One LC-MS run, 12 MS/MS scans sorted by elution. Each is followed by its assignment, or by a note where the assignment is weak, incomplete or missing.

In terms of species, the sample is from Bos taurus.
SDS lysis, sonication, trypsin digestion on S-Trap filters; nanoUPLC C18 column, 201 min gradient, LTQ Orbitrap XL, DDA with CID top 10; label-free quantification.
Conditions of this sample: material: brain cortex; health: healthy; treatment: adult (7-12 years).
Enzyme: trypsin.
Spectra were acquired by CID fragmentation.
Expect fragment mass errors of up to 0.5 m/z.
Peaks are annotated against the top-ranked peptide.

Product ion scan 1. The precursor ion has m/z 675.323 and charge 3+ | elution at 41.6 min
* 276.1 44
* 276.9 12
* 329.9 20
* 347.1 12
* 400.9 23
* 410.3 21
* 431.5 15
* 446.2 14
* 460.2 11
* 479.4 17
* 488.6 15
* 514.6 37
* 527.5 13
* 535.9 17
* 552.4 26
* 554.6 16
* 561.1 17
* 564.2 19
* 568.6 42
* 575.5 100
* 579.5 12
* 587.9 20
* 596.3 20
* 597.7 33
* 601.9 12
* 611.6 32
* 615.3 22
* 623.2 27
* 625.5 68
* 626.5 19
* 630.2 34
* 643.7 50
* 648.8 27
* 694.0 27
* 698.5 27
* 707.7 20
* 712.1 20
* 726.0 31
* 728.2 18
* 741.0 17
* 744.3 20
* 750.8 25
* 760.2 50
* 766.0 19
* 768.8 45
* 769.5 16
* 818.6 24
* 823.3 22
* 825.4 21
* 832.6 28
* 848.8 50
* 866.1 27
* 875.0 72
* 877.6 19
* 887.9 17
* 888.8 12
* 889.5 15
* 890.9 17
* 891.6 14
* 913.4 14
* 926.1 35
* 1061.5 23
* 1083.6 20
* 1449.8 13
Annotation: 276.1 -> y2 +TR; 488.6 -> y4 +PD; 575.5 -> y5 +S; 832.6 -> y8 +GSL; 568.6 -> y11²⁺ +SSE; 848.8 -> y17²⁺; 818.6 -> b8; 889.5 -> b9 +A; 625.5 -> b13²⁺; 1449.8 -> b15 +SL; 875.0 -> b18²⁺ +SPD; 587.9 -> b12-H2O²⁺; 760.2 -> b16-H2O²⁺; 866.1 -> b18-H2O²⁺
Rank 1: LSQSAHHGASSEGSLSPDTR (very likely)
Intensity explained: 35%
Neutral mass: 2022.947 Da

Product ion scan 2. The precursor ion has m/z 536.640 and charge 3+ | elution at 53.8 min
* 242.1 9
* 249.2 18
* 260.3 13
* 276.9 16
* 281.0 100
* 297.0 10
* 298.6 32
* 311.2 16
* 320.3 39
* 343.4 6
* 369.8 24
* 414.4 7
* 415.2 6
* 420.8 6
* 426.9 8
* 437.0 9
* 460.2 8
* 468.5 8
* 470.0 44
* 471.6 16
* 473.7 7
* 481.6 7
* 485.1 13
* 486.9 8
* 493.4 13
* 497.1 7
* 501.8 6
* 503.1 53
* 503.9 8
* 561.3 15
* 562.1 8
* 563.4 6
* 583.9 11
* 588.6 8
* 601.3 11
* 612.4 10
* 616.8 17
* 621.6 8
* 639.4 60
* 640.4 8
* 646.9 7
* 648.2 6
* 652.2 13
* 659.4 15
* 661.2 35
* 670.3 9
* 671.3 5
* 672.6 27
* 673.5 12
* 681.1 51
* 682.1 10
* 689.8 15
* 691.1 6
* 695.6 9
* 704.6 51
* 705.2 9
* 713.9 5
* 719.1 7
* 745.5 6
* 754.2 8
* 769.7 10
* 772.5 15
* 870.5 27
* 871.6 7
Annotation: 343.4 -> y3 +PVK; 639.4 -> y6 +PAK; 320.3 -> y6²⁺; 369.8 -> y7²⁺ +V; 661.2 -> y12²⁺; 704.6 -> y13²⁺ +S; 470.0 -> y13³⁺; 870.5 -> b8; 260.3 -> a3; 612.4 -> b6 or y11²⁺; 640.4 -> y6+i; 871.6 -> b8+i
Rank 1: AESPVKEEVPAKPVK (near certain)
Intensity explained: 31%
Neutral mass: 1606.898 Da

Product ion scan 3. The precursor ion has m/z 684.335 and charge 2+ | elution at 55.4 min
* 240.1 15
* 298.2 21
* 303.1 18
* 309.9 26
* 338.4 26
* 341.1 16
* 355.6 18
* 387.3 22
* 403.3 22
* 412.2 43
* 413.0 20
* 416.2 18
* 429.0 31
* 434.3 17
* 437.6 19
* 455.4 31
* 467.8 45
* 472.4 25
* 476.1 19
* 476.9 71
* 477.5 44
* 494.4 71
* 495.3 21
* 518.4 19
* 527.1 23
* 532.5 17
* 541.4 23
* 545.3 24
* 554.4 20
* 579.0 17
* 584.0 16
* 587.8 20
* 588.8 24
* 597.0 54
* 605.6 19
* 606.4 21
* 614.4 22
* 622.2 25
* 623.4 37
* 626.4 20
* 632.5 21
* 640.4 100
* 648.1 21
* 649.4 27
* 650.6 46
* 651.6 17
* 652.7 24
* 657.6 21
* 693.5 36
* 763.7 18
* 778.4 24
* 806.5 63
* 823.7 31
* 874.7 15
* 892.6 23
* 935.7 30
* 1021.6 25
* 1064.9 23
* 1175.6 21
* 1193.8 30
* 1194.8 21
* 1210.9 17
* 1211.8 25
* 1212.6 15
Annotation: 494.4 -> y3 +YRR; 623.4 -> y4 +E; 823.7 -> y6 +IS; 412.2 -> y6²⁺; 476.9 -> y7²⁺ +E; 541.4 -> y8²⁺ +E; 416.2 -> b4; 545.3 -> b5 +E; 1193.8 -> b10; 606.4 -> y4-NH3; 640.4 -> b6-H2O; 1175.6 -> b10-H2O; 605.6 -> y9²⁺ or y4-H2O; 495.3 -> y3+i; 1194.8 -> b10+i
Rank 1: SAQEEISEYRR (near certain)
Intensity explained: 31%
Neutral mass: 1366.655 Da

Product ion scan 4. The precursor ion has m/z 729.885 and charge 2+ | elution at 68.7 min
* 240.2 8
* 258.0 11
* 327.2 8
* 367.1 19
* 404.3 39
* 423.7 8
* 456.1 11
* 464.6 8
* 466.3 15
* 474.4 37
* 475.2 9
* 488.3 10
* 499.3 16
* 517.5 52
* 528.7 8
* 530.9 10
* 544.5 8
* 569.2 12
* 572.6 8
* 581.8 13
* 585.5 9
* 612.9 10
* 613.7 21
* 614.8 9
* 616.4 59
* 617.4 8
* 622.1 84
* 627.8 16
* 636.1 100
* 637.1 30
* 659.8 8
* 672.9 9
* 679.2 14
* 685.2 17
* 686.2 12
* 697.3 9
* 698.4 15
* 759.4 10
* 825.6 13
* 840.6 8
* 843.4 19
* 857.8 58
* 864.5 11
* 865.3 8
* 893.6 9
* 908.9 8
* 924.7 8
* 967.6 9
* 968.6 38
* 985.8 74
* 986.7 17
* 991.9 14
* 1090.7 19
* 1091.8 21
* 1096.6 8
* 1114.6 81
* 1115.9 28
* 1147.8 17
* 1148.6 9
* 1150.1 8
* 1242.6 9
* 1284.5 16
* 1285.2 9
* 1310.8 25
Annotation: 404.3 -> y3 +NDR; 517.5 -> y4 +L; 616.4 -> y5 +V; 857.8 -> y7 +LQ; 985.8 -> y8 +Q; 1114.6 -> y9 +E; 1242.6 -> y10 +K; 622.1 -> y10²⁺; 474.4 -> b4; 843.4 -> b7 +QLQ; 528.7 -> b9²⁺ +VL; 840.6 -> y7-NH3; 327.2 -> b3-H2O; 585.5 -> b5-NH3; 698.4 -> b6-NH3; 825.6 -> b7-H2O; 924.7 -> b8-H2O; 617.4 -> y5+i; 986.7 -> y8+i
Rank 1: SEKEQLQVLNDR (near certain)
Intensity explained: 47%
Neutral mass: 1457.755 Da

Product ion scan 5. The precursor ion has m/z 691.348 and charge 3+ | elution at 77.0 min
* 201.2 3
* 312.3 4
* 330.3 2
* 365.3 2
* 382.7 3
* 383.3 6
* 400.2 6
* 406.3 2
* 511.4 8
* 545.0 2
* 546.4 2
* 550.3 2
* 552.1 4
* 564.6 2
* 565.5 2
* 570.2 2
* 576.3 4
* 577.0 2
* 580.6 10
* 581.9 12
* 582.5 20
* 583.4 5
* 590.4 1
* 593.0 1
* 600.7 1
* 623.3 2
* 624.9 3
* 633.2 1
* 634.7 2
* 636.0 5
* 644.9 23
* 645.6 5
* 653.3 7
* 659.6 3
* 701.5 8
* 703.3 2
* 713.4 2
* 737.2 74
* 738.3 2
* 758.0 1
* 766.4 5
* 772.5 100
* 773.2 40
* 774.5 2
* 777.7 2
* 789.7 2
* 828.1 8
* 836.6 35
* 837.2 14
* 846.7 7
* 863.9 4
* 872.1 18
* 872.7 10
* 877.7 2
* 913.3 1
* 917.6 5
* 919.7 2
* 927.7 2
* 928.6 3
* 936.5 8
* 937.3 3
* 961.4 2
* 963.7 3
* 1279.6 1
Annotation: 400.2 -> y3 +RPK; 545.0 -> y10²⁺; 580.6 -> y11²⁺ +A; 644.9 -> y12²⁺ +E; 737.2 -> y14²⁺ +AL; 772.5 -> y15²⁺ +A; 836.6 -> y16²⁺ +Q; 872.1 -> y17²⁺ +A; 581.9 -> y17³⁺; 936.5 -> y18²⁺ +E; 624.9 -> y18³⁺; 837.2 -> b17²⁺; 312.3 -> b3-H2O; 653.3 -> b7-H2O; 766.4 -> b8-H2O
Rank 1: EAEAQAALEANSEGSLTRPK (near certain)
Intensity explained: 61%
Neutral mass: 2071.022 Da

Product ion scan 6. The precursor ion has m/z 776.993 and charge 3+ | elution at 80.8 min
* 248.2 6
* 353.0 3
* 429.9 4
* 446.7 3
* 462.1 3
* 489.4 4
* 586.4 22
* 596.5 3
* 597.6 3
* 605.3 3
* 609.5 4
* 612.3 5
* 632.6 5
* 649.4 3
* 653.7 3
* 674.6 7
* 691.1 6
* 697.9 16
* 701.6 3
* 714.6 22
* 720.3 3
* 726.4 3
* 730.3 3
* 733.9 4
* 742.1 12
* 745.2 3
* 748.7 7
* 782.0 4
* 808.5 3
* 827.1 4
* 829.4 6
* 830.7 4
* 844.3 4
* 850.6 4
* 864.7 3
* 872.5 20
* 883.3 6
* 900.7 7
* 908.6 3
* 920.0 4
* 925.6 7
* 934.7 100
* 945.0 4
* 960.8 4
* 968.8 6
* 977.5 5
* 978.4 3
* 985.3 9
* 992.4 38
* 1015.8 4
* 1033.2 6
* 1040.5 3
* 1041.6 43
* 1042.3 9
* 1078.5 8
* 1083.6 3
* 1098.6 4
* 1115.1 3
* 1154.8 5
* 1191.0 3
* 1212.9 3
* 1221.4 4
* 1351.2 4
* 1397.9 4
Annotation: 489.4 -> y3 +QWR; 586.4 -> y4 +P; 714.6 -> y5 +Q; 900.7 -> y7 +AD; 1015.8 -> y8 +D; 850.6 -> y13²⁺; 934.7 -> y15²⁺ +PA; 992.4 -> y16²⁺ +D; 1041.6 -> y17²⁺ +V; 248.2 -> b2 +SC[Carbamidomethyl]; 1040.5 -> b9; 1154.8 -> b10 +N; 808.5 -> b14²⁺; 872.5 -> b15²⁺ +Q; 985.3 -> b17²⁺ +PQ; 742.1 -> b13-H2O²⁺
Rank 1: SC[Carbamidomethyl]VDPALHC[Carbamidomethyl]NC[Carbamidomethyl]DADQPQWR (near certain)
Intensity explained: 58%
Neutral mass: 2327.957 Da

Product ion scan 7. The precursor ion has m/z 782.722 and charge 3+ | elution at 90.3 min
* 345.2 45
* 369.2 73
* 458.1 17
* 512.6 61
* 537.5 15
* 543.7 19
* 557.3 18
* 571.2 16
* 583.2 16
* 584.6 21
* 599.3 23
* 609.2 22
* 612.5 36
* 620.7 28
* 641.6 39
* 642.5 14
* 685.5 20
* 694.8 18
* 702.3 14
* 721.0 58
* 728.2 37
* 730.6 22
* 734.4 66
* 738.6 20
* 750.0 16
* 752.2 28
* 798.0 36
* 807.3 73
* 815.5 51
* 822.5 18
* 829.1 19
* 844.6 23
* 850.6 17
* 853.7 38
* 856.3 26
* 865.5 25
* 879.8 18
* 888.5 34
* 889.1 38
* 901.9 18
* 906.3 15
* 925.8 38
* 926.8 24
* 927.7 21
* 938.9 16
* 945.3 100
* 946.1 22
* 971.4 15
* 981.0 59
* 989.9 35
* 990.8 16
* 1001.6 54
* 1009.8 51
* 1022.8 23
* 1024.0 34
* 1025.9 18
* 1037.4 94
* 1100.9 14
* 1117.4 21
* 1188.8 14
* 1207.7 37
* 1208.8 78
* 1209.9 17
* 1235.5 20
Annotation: 369.2 -> y3 +PPR; 641.6 -> y6 +GSQ; 728.2 -> y7 +S; 815.5 -> y8 +S; 620.7 -> y12²⁺; 685.5 -> y13²⁺ +E; 721.0 -> y14²⁺ +A; 807.3 -> y16²⁺ +GD; 888.5 -> y17²⁺ +Y; 945.3 -> y18²⁺ +L; 1001.6 -> y19²⁺ +L; 1037.4 -> y20²⁺ +A; 1117.4 -> y21²⁺ +C[Carbamidomethyl]; 345.2 -> b3 +LC[Carbamidomethyl]A; 458.1 -> b4 +L; 571.2 -> b5 +L; 734.4 -> b6 +Y; 906.3 -> b8 +GD; 702.3 -> b13²⁺; 853.7 -> b16²⁺ +ESS; 925.8 -> b18²⁺ +GS; 989.9 -> b19²⁺ +Q; 844.6 -> b16-H2O²⁺; 642.5 -> y6+i
Rank 1: LC[Carbamidomethyl]ALLYGDAEKPAESSGSQPPR (near certain)
Intensity explained: 49%
Neutral mass: 2345.144 Da

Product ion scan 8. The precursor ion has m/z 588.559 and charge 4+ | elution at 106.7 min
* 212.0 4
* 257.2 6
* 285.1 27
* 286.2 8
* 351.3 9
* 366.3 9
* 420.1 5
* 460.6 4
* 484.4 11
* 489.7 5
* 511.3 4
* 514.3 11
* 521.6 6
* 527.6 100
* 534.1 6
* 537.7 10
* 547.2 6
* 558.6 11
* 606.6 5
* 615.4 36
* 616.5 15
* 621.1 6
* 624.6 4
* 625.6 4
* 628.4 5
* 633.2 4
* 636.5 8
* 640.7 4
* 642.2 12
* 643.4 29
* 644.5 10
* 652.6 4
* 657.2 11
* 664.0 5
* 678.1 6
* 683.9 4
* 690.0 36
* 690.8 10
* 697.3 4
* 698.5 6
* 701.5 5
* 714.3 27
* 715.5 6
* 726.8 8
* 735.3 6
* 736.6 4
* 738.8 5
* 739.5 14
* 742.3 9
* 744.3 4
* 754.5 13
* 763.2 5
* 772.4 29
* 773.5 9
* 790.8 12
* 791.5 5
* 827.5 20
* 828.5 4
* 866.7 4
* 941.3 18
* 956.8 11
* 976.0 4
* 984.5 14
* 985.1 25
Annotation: 351.3 -> y3 +FGK; 514.3 -> y4 +Y; 615.4 -> y5 +T; 714.3 -> y6 +V; 827.5 -> y7 +L; 956.8 -> y8 +E; 664.0 -> y11²⁺ +EKI; 742.3 -> y12²⁺ +R; 790.8 -> y13²⁺ +P; 527.6 -> y13³⁺; 941.3 -> y16²⁺ +GDE; 984.5 -> y17²⁺ +S; 690.0 -> y18³⁺ +V; 285.1 -> b2 +HF; 643.4 -> b6; 772.4 -> b7 +E; 642.2 -> b11²⁺; 698.5 -> b12²⁺ +I; 366.3 -> b3-H2O; 257.2 -> a2; 616.5 -> y5+i; 644.5 -> b6+i; 773.5 -> b7+i; 828.5 -> y7+i
Rank 1: HFVSGDEPREKIELVTYFGK (near certain)
Intensity explained: 63%
Neutral mass: 2350.207 Da

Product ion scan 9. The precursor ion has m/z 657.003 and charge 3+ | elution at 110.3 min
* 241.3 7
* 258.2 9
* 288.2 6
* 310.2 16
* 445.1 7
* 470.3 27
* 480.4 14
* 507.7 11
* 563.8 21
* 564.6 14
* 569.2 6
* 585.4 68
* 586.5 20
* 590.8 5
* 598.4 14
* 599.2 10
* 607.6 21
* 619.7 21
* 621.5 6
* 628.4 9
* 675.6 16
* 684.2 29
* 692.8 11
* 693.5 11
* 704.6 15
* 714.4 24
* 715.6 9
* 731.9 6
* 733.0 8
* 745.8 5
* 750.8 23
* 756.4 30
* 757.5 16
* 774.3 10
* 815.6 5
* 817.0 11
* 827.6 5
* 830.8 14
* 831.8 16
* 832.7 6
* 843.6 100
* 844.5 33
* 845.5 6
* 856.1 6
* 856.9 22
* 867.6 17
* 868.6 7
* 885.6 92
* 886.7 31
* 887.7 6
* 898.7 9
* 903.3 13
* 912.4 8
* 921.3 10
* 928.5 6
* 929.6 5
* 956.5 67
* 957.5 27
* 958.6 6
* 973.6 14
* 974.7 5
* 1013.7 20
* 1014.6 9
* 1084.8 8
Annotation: 310.2 -> y2 +YK; 480.4 -> y4 +GL; 756.4 -> y6 +LY; 885.6 -> y7 +E; 1013.7 -> y8 +K; 507.7 -> y8²⁺; 563.8 -> y9²⁺ +L; 628.4 -> y10²⁺ +E; 692.8 -> y11²⁺ +E; 750.8 -> y12²⁺ +D; 856.9 -> y14²⁺ +PD; 258.2 -> b2 +TR; 470.3 -> b4 +PD; 585.4 -> b5 +D; 714.4 -> b6 +E; 843.6 -> b7 +E; 956.5 -> b8 +L; 1084.8 -> b9 +K; 607.6 -> b10²⁺ +E; 774.3 -> b13²⁺ +LYG; 830.8 -> b14²⁺ +L; 912.4 -> b15²⁺ +Y; 867.6 -> y7-H2O; 598.4 -> b10-H2O²⁺; 586.5 -> b5+i; 757.5 -> y6+i; 844.5 -> b7+i; 886.7 -> y7+i; 957.5 -> b8+i; 1014.6 -> y8+i
Rank 1: TRPDDEELKELYGLYK (near certain)
Intensity explained: 71%
Neutral mass: 1967.987 Da

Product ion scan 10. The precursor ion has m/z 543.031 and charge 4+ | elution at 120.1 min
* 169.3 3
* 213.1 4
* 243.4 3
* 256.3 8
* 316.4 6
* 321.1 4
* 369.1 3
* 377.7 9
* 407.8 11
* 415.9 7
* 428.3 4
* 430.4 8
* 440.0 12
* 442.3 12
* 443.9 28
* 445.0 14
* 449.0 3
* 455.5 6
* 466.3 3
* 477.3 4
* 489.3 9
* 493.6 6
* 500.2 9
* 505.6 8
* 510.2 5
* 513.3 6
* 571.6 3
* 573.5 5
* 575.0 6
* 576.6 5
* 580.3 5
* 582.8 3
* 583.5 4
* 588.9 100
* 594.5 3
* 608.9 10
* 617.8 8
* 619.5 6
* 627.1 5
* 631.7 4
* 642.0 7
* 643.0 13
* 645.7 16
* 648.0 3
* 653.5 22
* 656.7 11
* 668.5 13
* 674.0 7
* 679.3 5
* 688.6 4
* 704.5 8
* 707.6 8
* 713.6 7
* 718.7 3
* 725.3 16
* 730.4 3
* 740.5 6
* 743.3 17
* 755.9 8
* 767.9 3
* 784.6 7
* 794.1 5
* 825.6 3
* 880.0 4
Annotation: 588.9 -> y11²⁺; 645.7 -> y12²⁺ +I; 725.3 -> b14²⁺
Rank 1: KEFSPFGSIASAKVMLEDGR (likely)
Neutral mass: 2168.095 Da

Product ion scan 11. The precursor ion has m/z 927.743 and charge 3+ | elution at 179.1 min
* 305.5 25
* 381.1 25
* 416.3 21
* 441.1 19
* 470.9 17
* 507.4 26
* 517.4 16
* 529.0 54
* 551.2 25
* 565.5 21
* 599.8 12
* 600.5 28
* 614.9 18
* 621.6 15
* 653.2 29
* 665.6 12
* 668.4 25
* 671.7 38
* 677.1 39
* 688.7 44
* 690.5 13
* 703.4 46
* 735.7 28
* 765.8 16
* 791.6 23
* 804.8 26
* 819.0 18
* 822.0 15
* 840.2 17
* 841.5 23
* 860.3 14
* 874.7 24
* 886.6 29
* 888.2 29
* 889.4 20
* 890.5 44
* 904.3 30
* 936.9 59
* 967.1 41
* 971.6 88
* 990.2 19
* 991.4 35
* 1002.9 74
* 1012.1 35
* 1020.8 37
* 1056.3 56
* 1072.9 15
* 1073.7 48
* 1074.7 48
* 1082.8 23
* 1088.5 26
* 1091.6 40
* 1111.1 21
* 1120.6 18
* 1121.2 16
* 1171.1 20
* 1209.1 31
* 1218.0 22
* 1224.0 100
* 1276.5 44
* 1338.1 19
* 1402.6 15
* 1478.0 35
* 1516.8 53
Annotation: 703.4 -> y13²⁺; 819.0 -> y15²⁺ +C[Carbamidomethyl]A; 1020.8 -> y19²⁺; 1056.3 -> y20²⁺ +A; 1091.6 -> y21²⁺ +A; 416.3 -> b3 +[Acetyl]-MEL; 600.5 -> b5 +LA; 688.7 -> b13²⁺; 1082.8 -> y21-H2O²⁺
Rank 1: [Acetyl]-MELLAAAFNAAC[Carbamidomethyl]AVDHDSSTSESDAR (very likely)
Intensity explained: 16%
Neutral mass: 2780.207 Da

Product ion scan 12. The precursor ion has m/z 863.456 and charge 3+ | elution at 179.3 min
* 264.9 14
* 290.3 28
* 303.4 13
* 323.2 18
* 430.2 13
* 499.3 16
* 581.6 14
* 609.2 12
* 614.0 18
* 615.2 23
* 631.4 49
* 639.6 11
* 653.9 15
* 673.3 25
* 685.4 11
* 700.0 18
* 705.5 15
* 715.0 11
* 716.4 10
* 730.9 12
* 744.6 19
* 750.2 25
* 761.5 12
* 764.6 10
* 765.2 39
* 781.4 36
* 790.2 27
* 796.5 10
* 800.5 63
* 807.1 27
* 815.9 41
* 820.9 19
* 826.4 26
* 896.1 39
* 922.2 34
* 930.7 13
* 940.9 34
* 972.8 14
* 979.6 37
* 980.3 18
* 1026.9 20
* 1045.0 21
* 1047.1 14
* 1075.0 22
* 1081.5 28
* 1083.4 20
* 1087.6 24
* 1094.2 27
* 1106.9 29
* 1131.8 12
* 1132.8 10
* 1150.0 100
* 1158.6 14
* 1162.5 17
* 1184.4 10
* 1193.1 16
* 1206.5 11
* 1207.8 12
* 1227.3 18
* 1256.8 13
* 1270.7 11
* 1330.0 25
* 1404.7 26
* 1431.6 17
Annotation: 290.3 -> y2 +DR; 631.4 -> y5 +DLL; 744.6 -> y6 +L; 1270.7 -> y11; 815.9 -> y14²⁺ +QAC[Carbamidomethyl]; 930.7 -> y16²⁺ +ET; 980.3 -> y17²⁺ +V; 1087.6 -> b10; 1158.6 -> b11 +A; 1431.6 -> b13 +C[Carbamidomethyl]I; 979.6 -> b18²⁺; 1150.0 -> b21²⁺ +DLL; 1207.8 -> b22²⁺ +D; 716.4 -> b13²⁺ or y12²⁺
Rank 1: SVLLC[Carbamidomethyl]GVETQAC[Carbamidomethyl]ILQTALDLLDR (near certain)
Intensity explained: 28%
Neutral mass: 2587.346 Da